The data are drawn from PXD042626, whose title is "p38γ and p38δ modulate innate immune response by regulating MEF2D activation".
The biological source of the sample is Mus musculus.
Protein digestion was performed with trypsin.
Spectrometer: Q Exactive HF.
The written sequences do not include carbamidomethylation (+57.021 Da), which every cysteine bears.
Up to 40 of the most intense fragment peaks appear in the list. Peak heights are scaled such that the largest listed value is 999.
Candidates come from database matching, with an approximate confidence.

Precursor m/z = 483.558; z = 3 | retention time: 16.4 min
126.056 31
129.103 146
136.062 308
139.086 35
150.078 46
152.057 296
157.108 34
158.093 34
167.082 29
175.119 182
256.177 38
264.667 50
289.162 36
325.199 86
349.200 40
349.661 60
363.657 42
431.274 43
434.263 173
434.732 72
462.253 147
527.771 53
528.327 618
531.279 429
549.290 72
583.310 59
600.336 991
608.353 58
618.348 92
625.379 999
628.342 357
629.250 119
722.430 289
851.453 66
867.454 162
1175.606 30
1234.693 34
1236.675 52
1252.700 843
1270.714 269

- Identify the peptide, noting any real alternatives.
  {"RVS(ph)HS(ph)PPPKQR": "99%"}

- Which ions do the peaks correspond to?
  y1 = 175.119, y3 = 431.274, y4 = 528.327, y4++ = 264.667, y5 = 625.379, y6 = 722.430, b2 = 256.177, y1-H2O = 157.108, y1-NH3 = 158.093, y5-NH3 = 608.353, b3-H3PO4 = 325.199, b4-H3PO4 = 462.253, b5-H3PO4 = 629.250, b6-H3PO4++ = 363.657

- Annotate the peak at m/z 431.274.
  The ion observed at m/z 431.274 is y3. It represents the last 3 residues (KQR), charge 1+.